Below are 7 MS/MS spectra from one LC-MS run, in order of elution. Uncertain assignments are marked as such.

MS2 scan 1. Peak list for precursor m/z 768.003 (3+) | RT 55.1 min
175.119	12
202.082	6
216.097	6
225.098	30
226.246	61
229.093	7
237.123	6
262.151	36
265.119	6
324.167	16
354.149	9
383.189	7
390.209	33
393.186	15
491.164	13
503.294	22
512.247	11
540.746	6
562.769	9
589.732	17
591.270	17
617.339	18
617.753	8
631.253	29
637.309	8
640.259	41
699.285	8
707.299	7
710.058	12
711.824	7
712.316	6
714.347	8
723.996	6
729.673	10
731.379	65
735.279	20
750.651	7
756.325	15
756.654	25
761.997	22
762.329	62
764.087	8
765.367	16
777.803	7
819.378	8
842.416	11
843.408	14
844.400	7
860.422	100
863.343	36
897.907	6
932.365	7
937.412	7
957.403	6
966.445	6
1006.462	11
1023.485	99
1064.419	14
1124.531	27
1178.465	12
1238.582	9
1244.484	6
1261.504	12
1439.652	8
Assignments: none
Possible sequences: unidentified

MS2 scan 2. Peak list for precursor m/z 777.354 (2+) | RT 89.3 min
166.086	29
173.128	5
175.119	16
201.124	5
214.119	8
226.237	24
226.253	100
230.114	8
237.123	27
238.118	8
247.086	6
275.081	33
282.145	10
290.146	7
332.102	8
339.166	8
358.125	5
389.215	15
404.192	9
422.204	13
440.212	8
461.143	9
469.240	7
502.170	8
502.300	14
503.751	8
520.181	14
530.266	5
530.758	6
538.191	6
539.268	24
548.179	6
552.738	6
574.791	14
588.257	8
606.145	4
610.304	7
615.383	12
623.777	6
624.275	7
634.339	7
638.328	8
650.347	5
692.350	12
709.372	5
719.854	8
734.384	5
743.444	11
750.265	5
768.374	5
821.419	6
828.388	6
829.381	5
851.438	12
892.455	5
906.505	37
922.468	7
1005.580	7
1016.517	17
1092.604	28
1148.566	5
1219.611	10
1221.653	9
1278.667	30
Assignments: none
Possible sequences: not identified

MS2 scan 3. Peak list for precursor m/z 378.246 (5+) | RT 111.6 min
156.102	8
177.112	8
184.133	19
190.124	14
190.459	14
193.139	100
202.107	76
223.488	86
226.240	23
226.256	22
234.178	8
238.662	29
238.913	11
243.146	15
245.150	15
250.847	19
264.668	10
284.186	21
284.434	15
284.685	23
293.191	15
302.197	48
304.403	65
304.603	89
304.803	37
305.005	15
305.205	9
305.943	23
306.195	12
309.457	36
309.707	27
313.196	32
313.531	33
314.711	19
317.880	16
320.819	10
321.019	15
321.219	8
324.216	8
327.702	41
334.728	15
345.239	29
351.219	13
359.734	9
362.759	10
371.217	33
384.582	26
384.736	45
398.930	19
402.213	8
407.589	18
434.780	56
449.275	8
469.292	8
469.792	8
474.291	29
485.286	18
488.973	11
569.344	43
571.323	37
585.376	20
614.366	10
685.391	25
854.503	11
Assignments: none
Possible sequences: no confident match

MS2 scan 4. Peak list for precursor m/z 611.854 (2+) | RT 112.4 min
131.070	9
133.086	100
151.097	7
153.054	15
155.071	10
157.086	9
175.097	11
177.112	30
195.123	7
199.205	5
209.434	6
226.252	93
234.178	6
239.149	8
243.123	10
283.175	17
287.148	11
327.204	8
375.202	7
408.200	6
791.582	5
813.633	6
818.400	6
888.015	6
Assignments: none
Possible sequences: unidentified

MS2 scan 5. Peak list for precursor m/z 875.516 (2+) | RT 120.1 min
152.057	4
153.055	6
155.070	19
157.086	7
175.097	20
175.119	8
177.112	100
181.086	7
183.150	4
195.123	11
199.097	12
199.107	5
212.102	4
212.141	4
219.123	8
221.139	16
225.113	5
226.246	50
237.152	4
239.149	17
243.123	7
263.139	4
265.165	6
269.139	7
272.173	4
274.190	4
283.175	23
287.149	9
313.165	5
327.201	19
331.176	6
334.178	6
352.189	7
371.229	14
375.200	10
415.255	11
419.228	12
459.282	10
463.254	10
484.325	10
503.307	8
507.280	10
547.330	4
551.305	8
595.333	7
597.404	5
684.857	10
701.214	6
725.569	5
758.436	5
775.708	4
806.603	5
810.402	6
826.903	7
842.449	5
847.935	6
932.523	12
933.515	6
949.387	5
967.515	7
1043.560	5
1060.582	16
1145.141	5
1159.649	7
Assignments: none
Possible sequences: no confident match

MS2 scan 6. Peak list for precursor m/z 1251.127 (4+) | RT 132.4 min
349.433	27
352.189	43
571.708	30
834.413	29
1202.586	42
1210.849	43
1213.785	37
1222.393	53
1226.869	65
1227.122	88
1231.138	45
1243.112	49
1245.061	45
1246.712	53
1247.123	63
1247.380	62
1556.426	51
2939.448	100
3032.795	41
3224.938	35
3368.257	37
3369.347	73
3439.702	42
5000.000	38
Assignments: none
Possible sequences: no reliable match

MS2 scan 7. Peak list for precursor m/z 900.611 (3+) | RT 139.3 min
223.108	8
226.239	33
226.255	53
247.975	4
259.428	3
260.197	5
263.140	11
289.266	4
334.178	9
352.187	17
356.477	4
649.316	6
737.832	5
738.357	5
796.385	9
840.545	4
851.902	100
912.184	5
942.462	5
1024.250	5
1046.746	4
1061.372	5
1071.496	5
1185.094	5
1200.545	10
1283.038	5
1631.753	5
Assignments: none
Possible sequences: no confident match

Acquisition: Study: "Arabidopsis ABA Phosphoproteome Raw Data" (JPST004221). The sample was taken from Arabidopsis thaliana. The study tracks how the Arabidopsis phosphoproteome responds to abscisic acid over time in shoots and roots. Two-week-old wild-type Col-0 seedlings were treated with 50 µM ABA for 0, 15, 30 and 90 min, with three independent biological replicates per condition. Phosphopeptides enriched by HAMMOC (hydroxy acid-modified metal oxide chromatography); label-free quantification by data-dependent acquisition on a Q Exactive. Recorded for this sample: strain: Col-0; genotype: wild type; material: root; treatment: abscisic acid (ABA); dose: 50 µM; time: 0 min; extract: phosphopeptide enrichment (HAMMOC). Protease for the digest: trypsin. Fragmentation was carried out by HCD, with Q Exactive as the instrument.